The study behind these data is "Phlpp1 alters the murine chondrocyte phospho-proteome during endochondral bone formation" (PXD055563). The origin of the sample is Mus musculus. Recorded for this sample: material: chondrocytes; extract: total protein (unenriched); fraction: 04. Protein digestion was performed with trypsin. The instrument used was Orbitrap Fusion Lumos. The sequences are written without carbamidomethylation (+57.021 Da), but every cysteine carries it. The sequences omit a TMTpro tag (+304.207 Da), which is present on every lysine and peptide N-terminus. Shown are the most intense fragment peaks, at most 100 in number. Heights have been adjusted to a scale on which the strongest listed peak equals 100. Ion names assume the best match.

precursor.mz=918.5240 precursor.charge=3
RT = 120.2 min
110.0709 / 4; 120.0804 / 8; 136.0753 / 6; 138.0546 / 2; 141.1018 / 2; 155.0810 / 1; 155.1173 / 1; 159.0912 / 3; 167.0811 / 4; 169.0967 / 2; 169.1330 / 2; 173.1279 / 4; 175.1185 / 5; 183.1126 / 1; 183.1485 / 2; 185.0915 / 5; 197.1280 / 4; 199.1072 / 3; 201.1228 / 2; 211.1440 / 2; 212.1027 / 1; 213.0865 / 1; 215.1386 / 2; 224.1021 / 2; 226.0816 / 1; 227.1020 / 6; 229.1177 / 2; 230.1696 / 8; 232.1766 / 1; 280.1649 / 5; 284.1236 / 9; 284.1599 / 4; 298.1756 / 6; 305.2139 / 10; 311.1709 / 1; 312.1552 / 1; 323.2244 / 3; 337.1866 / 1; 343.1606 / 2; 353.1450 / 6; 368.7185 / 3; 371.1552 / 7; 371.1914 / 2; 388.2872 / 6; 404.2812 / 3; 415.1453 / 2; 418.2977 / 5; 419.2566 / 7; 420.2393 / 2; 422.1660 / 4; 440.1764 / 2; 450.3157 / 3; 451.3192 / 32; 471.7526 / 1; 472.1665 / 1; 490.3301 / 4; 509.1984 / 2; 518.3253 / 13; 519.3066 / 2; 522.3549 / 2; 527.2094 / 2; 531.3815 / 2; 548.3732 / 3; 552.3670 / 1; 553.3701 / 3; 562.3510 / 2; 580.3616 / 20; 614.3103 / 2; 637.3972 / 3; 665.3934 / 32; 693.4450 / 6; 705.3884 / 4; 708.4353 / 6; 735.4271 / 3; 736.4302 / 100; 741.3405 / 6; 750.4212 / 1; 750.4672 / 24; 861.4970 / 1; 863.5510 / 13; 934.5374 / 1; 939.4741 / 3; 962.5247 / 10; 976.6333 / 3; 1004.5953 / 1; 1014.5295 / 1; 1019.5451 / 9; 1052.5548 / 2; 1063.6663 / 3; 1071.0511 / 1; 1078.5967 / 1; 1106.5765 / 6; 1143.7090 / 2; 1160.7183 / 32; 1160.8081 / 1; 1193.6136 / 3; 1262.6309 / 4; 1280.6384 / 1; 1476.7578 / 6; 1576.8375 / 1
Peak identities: imm F at 120.0804, int(AP-CO) at 141.1018, int(PS-H2O) at 167.0811, int(AP) at 169.0967, int(VP-CO) at 169.1330, int(SL-CO) at 173.1279, int(SL-H2O) at 183.1126, int(PS) at 185.0915, int(VP) at 197.1280, int(PE-CO) at 199.1072, int(SL) at 201.1228, int(LT) at 215.1386, int(PE) at 227.1020, int(TVP-H2O) at 280.1649, int(PEG) at 284.1236, int(VPS) at 284.1599, int(TVP) at 298.1756, whole tag at 305.2139, int(PEGS) at 371.1552, b1 at 419.2566, y1 at 451.3192, a2 at 490.3301, b2 at 518.3253, y2-H2O at 562.3510, y2 at 580.3616, a3 at 637.3972, b3 at 665.3934, y3 at 693.4450, a4 at 708.4353, b4 at 736.4302, y4 at 750.4672, y5 at 863.5510, b6 at 962.5247, y6 at 976.6333, b7 at 1019.5451, y7 at 1063.6663, b8 at 1106.5765, y8 at 1160.7183, b9 at 1193.6136, b10-H2O at 1262.6309, b10 at 1280.6384, b12-H2O at 1476.7578
Top hit: NVFAPEGSSSLTVPSLLGLEK - firm, 99%
Modified residues: only the fixed ones | Precursor mass error: -0.2 ppm | Matched intensity: 75% | Backbone bonds with an ion: 17 of 20 | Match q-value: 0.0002 | Protein match: Beta-gamma crystallin domain containing 3 (Crybg3, A0A338P6N4) | Residues: 1004-1024 | Species: Mus musculus | Precursor neutral mass: 2752.550 Da | Residues the ladder does not order: P5-E6, L11-V13